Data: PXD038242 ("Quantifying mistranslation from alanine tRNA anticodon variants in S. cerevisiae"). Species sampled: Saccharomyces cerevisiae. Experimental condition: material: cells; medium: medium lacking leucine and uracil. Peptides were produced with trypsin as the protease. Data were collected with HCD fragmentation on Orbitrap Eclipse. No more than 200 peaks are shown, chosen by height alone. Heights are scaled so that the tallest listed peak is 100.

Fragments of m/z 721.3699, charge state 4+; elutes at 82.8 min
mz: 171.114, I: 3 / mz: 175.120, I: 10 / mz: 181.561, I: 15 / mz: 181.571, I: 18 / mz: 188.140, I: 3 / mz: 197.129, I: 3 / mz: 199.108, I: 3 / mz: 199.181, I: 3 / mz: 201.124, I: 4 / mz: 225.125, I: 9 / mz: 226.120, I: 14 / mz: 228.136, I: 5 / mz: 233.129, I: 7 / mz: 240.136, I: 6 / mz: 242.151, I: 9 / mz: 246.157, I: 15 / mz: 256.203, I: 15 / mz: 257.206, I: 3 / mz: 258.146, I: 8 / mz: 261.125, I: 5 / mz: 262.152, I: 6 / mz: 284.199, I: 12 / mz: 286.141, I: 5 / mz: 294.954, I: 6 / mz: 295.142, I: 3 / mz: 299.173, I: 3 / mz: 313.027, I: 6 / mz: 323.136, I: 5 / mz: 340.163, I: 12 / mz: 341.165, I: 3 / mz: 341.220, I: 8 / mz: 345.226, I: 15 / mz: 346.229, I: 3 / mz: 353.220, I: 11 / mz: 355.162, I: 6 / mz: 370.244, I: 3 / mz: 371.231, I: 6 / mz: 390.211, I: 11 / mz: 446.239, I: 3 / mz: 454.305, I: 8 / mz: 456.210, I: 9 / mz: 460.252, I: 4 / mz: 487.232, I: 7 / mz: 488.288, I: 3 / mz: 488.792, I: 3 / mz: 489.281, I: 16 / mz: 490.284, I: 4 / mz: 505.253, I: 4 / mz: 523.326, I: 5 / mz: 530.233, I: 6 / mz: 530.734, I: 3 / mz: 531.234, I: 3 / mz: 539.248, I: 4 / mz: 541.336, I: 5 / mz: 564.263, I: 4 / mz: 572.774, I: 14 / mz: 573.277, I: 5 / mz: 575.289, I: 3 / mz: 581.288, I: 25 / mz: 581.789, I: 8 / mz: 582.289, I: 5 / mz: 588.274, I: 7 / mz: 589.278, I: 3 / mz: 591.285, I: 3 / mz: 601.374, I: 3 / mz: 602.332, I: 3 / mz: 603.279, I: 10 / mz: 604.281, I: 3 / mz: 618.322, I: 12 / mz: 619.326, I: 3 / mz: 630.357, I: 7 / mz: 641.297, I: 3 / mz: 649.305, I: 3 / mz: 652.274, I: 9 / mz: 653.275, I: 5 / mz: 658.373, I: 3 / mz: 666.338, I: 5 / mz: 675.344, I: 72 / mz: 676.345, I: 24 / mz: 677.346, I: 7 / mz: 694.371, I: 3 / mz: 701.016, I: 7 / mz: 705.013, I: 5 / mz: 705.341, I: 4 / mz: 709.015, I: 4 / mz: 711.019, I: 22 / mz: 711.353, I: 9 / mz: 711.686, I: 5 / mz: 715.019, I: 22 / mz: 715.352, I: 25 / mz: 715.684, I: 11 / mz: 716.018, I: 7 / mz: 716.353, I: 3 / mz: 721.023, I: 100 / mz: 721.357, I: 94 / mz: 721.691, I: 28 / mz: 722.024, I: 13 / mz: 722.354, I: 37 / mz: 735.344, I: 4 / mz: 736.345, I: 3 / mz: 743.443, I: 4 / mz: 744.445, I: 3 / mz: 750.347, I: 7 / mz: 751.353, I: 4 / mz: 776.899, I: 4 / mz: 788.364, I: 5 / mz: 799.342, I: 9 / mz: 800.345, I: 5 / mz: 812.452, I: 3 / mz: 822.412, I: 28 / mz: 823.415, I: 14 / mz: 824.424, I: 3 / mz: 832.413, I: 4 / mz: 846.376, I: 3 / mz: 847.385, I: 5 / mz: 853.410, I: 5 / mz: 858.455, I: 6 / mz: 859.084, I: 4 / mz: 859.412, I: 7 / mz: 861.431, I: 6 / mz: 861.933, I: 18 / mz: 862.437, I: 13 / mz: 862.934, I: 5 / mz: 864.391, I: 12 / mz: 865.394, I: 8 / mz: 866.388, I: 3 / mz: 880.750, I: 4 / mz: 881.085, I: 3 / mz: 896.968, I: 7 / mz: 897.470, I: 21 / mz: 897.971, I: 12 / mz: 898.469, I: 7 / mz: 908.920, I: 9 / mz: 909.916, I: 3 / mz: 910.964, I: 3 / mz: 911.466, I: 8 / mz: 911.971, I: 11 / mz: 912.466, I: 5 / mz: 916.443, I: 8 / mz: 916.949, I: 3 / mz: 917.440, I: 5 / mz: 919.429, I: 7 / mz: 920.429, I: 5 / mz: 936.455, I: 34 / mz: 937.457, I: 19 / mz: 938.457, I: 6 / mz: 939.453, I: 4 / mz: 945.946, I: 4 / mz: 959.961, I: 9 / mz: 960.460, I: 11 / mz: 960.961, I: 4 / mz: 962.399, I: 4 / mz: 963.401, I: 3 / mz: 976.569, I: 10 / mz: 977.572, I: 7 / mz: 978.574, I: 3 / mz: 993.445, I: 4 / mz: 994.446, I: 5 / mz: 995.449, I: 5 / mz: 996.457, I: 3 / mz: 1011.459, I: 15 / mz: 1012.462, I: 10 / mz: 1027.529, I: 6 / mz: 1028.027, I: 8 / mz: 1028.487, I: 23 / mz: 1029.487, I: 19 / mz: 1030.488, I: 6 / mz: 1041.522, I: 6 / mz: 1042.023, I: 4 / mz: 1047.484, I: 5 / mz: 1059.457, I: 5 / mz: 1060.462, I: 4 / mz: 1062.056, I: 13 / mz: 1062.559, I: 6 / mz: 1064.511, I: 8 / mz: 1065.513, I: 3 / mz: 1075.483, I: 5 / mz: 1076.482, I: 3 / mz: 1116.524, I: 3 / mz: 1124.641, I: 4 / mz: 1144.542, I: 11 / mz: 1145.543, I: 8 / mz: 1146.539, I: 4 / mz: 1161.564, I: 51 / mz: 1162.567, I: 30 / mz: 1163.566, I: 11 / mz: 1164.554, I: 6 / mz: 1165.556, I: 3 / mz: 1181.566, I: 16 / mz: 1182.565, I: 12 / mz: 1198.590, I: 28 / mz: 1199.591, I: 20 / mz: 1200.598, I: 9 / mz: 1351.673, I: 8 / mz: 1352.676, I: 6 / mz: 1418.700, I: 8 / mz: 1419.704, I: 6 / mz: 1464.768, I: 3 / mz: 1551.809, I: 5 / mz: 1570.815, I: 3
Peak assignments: y1 +R = 175.120, y2 +S = 262.152, y3 +Q = 390.211, y4 +V = 489.281, y5 +E = 618.322, y6 +G = 675.344, y7 +F = 822.412, y8 +N = 936.455, y9 +Q = 1064.511, y10 +P = 1161.564, y10++ = 581.288, y11++ +K(ac) = 666.338, y12 +S = 1418.700, b2 +TP = 199.108, b4 +QE = 456.210, b5 +F = 603.279, b6 +F = 750.347, b7 +N = 864.391, b8 +F = 1011.459, b9 +K(ac) = 1181.566, b9++ = 591.285, b10 +K(ac) = 1351.673, b11 +I = 1464.768, y8-NH3 = 919.429, y9-NH3 = 1047.484, y10-NH3 = 1144.542, y10-NH3++ = 572.774, b7-H2O = 846.376, b8-H2O = 993.445, a2 = 171.114, a3 = 299.173, a6 = 722.354, internal IS = 201.124, internal PQ = 226.120, internal VQ = 228.136, internal SK(ac)-H2O = 240.136, internal K(ac)I-CO = 256.203, internal SK(ac) = 258.146, internal K(ac)I = 284.199, internal GEV = 286.141, internal PQN = 340.163, internal K(ac)K(ac) = 341.220, internal K(ac)IS-H2O = 353.220, internal PQE = 355.162, internal K(ac)IS = 371.231, internal K(ac)K(ac)I = 454.305, internal PQNF = 487.232, internal FK(ac)K(ac) = 488.288, internal K(ac)K(ac)IS = 541.336, internal FK(ac)K(ac)I = 601.374, internal NFK(ac)K(ac) = 602.332, internal K(ac)I-CO iso1 = 257.206, internal PQN iso1 = 341.165, y4 iso1 = 490.284, y10-NH3++ iso1 = 573.277, y10++ iso1 = 581.789, y10++ iso2 = 582.289, b5 iso1 = 604.281, y5 iso1 = 619.326, y6 iso1 = 676.345, y6 iso2 = 677.346, b6 iso1 = 751.353, y7 iso1 = 823.415, y7 iso2 = 824.424, b7 iso1 = 865.394, y8-NH3 iso1 = 920.429, y8 iso1 = 937.457, y8 iso2 = 938.457, y8 iso3 = 939.453, b8 iso1 = 1012.462, y9 iso1 = 1065.513, y10-NH3 iso1 = 1145.543, y10-NH3 iso2 = 1146.539, y10 iso1 = 1162.567, y10 iso2 = 1163.566, b9 iso1 = 1182.565, b10 iso1 = 1352.676, y12 iso1 = 1419.704
Best hit: TPQEFFNFK(ac)K(ac)ISK(ac)PQNFGEVQSR (fairly high, 90%)
Modified residues: acetylation on K9, acetylation on K10 and acetylation on K13
Chemical formula: C132H196N34O39
Monoisotopic mass: 2881.4399 Da
Precursor error: +3.7 ppm
Bonds covered: 20 of 22
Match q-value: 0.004
Order not fixed by the main ion series: T1-P2, Q3-E4